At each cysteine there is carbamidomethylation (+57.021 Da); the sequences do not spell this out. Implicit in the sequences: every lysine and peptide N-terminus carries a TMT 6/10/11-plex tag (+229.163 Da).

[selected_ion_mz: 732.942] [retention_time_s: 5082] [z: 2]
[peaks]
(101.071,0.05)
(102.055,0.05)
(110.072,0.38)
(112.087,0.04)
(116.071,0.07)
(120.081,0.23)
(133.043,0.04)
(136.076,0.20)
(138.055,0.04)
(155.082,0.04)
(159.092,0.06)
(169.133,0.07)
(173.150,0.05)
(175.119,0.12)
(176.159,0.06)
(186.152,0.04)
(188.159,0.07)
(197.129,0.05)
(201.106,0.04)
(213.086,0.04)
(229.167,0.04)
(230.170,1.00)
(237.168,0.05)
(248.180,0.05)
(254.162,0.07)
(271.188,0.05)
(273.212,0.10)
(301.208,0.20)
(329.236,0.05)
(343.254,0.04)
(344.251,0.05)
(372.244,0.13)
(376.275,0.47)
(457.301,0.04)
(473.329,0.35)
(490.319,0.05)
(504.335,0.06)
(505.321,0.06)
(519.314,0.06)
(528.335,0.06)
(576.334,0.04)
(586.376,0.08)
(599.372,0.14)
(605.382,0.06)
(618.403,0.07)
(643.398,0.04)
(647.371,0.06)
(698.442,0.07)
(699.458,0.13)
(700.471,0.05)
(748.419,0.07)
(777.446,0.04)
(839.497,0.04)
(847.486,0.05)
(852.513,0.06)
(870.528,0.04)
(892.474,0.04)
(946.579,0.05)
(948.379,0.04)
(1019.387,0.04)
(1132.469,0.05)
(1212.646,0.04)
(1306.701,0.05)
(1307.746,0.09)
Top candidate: AAFGATVLEK (almost certain, 99%)
Modified residues: only the fixed ones | Chemical formula: C62[13C]8H115N13[15N]2O18 | Monoisotopic mass: 1463.8754 Da | Share of listed intensity explained: 46% | From protein: Complement C3 (C3, A0A8C0NYP3) | Location: 159-168 | Precursor neutral mass: 1463.869 Da | Termini: one end was not made by the enzyme | Order not shown by the fragments: none
Fragment ions:
102.055  Imm-E
120.081  Imm-F
230.170  whole tag
273.212  a1
301.208  b1
344.251  a2
372.244  b2
376.275  y1
505.321  y2
519.314  b3
576.334  b4
618.403  y3
647.371  b5
699.458  y4-H2O
748.419  b6
847.486  b7
946.579  y7

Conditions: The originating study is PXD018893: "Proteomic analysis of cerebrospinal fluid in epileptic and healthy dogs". Derived from Canis lupus familiaris. Recorded for this sample: material: cerebrospinal fluid. Digestion protease: trypsin. Data were collected on Q Exactive Plus.